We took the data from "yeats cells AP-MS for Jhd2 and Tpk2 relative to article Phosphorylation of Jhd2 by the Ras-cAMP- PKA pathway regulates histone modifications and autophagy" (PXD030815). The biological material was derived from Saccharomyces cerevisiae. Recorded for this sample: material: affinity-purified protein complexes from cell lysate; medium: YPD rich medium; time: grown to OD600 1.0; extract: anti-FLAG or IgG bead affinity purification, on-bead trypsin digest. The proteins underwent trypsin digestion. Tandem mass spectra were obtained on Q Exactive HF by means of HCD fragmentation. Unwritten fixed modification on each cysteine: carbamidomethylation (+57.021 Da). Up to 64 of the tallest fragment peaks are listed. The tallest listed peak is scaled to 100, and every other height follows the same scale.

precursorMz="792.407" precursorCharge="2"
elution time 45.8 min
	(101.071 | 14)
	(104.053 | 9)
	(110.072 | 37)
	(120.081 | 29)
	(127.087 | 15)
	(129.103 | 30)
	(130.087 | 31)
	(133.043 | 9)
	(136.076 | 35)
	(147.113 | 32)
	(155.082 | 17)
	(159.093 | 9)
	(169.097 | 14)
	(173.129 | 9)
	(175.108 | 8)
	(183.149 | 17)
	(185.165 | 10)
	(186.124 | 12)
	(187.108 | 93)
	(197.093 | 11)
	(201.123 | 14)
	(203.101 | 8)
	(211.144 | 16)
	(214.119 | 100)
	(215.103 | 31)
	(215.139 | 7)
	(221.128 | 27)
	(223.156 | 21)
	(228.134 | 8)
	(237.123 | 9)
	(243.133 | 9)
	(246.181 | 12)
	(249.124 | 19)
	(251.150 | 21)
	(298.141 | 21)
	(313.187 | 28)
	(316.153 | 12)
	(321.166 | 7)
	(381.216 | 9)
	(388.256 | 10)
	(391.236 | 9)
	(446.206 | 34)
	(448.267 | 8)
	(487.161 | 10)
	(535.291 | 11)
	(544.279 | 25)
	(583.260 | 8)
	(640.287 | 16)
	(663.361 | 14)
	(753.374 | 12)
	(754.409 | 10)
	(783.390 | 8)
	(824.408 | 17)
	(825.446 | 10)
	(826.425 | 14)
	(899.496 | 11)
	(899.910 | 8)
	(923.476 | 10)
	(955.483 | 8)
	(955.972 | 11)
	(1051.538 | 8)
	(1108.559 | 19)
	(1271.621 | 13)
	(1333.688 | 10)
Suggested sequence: VNVYGGAVALGHPLGC (0.99)
Molecular formula: C70H110N20O20S
Theoretical neutral mass: 1582.7926 Da
Bond coverage: 10 of 15
Protein match: Acetyl-CoA acetyltransferase (ERG10, P41338)
Position in protein: 343-358
Peak assignments: {"y4": 446.21, "y5 +H": 583.26, "y6 +G": 640.29, "y7 +L": 753.37, "y8 +A": 824.41, "y9 +V": 923.48, "y11 +GA": 1051.54, "y12 +G": 1108.56, "y13 +Y": 1271.62, "b2 +VN": 214.12, "b3 +V": 313.19, "b2-NH3": 197.09, "a2": 186.12, "precursor-H2O^2+": 783.39, "internal-GAV": 228.13, "imm. H": 110.07, "imm. C(cam)": 133.04, "imm. Y": 136.08}